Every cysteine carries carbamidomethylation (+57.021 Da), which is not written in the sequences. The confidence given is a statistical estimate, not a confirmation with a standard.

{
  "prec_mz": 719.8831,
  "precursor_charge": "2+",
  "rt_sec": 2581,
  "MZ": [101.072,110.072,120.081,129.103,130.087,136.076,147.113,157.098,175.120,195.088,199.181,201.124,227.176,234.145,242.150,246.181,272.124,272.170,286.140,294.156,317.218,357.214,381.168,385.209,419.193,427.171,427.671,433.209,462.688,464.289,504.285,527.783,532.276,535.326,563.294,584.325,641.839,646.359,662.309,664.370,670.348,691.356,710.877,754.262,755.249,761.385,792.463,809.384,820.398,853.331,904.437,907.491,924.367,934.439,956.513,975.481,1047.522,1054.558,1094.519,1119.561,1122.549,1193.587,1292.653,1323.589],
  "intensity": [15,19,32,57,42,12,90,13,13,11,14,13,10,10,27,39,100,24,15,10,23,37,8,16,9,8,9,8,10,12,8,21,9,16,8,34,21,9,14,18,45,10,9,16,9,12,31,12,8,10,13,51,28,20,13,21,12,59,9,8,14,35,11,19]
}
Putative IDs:
1. VGDLFDKEAFAVK (confident, 99%)
Modified residues: none | Formula: C67H103N15O20 | Calculated mass: 1437.7504 Da | Precursor mass error: +0.9 ppm | Backbone bonds with an ion: 12 of 12 | Taxon: Photorhabdus laumondii
Ion assignments: 147.113 is y1; 246.181 is y2; 317.218 is y3; 464.289 is y4; 535.326 is y5; 664.370 is y6; 792.463 is y7; 907.491 is y8; 1054.558 is y9; 527.783 is y9++; 584.325 is y10++; 641.839 is y11++; 670.348 is y12++; 157.098 is b2; 272.124 is b3; 385.209 is b4; 532.276 is b5; 904.437 is b8; 975.481 is b9; 1122.549 is b10; 1193.587 is b11; 1292.653 is b12; 130.087 is y1-NH3; 646.359 is y6-H2O; 129.103 is a2; 357.214 is a4; 504.285 is a5; 710.877 is prec-H2O++; 286.140 is internal GDL; 419.193 is internal EAFA; 433.209 is internal GDLF; 120.081 is imm F

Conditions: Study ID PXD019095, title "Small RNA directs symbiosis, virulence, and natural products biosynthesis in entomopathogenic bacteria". The origin of the sample is Photorhabdus laumondii. For digestion, trypsin was used. Spectra from Q Exactive.